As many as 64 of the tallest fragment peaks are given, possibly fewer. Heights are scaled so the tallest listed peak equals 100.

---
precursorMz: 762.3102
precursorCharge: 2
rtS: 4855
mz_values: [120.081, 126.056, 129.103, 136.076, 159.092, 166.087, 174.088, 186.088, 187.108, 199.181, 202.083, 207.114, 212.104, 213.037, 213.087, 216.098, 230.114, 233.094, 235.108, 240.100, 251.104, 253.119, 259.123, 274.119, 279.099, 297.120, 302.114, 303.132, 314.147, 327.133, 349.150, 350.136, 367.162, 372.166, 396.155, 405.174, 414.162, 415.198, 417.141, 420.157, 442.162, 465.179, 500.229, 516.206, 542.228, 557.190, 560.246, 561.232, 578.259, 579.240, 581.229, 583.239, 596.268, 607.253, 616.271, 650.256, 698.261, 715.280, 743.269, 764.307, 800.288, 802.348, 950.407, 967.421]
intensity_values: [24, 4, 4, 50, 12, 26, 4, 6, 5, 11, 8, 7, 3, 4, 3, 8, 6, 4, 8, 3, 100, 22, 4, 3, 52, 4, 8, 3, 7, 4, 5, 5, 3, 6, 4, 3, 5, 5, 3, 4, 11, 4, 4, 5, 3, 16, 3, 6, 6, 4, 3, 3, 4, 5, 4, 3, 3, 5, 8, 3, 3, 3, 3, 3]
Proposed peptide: DYYDWGQQTNSF (confidence 99%)
Modifications: none; Elemental formula: C69H86N16O24; Calculated monoisotopic mass: 1522.6001 Da; Intensity explained: 79%; Cleavages seen: 9 of 11; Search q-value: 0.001; Organism: Homo sapiens; Observed mass: 1522.606 Da; Order not fixed by the main ion series: D1-Y2, Q8-T9
Assigned peaks: 120.081 -> immonium F; 136.076 -> immonium Y; 159.092 -> immonium W; 166.087 -> y1; 174.088 -> int(NS-CO); 186.088 -> int(GQ); 202.083 -> int(NS); 212.104 -> int(QT-H2O); 216.098 -> int(TN); 230.114 -> int(QT); 235.108 -> y2-H2O; 251.104 -> a2; 253.119 -> y2; 274.119 -> int(DW-CO); 279.099 -> b2; 302.114 -> int(DW); 303.132 -> int(TNS); 314.147 -> int(GQQ); 327.133 -> int(YY); 349.150 -> y3-H2O; 350.136 -> y3-NH3; 367.162 -> y3; 372.166 -> int(WGQ); 415.198 -> int(GQQT); 442.162 -> b3; 465.179 -> int(YDW); 500.229 -> int(WGQQ); 557.190 -> b4; 578.259 -> y5-H2O; 579.240 -> y5-NH3; 596.268 -> y5; 743.269 -> b5; 800.288 -> b6; 950.407 -> y8-NH3; 967.421 -> y8

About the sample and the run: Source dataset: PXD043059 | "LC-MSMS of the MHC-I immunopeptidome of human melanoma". Sample source (organism): Homo sapiens. Conditions of this sample: extract: MHC class I immunoprecipitated peptides. No digest: the peptides were measured without adding a protease. The measurements were made on orbitrap.